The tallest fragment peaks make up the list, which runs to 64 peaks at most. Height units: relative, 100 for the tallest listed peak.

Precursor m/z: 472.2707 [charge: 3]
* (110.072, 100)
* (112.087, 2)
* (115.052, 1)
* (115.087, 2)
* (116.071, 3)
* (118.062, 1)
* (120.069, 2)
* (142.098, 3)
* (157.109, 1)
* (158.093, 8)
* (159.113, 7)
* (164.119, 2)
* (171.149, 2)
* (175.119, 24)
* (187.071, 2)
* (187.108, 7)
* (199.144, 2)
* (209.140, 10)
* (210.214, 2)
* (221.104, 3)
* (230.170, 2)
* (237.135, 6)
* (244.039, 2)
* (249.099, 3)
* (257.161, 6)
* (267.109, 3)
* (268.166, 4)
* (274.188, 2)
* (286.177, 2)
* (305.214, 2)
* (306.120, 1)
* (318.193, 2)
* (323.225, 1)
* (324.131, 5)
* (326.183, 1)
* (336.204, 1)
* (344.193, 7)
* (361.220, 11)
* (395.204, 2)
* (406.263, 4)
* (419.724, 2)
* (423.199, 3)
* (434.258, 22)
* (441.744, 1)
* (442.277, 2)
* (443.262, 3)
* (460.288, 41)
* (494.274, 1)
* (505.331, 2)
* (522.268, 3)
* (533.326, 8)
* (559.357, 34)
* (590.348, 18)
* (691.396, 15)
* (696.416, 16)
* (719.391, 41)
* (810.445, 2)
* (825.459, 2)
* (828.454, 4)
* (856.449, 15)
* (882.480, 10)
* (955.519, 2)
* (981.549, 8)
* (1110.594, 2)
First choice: (tmtpro)-EVGEHVVSVR, 99%
Chemical formula: C55[13C]7H104N16[15N]2O19
Explained intensity: 93%
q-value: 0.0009
From protein: Filamin-C (FLNC, Q14315)
Organism: Homo sapiens
Peak annotations:
y1	175.119
y2	274.188
y3	361.220
y4	460.288
y5	559.357
y6	696.416
y7	825.459
y8	882.480
y8++	441.744
y9	981.549
b1	434.258
b2	533.326
b3	590.348
b4	719.391
b5	856.449
b6	955.519
y1-H2O	157.109
y1-NH3	158.093
y2-NH3	257.161
y3-NH3	344.193
y4-H2O	442.277
y4-NH3	443.262
b5-H2O++	419.724
a1	406.263
a2	505.331
a4	691.396
a5	828.454
int. VS-CO	159.113
int. VV-CO	171.149
int. GE	187.071
int. VS	187.108
int. VV	199.144
int. HV-CO	209.140
int. HV	237.135
int. EH-H2O	249.099
int. EH	267.109
int. VVS-H2O	268.166
int. VVS	286.177
int. GEH-H2O	306.120
int. GEH	324.131
int. HVV	336.204
int. VGEH	423.199
H immonium	110.072
R-NH3 immonium	112.087
tag ion	305.214

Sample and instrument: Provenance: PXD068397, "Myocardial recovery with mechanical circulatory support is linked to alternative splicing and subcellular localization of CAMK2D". The material is from Homo sapiens. Protease: trypsin. Data were collected on Q Exactive HF-X. Note that fragments of known charge are reported as if singly charged.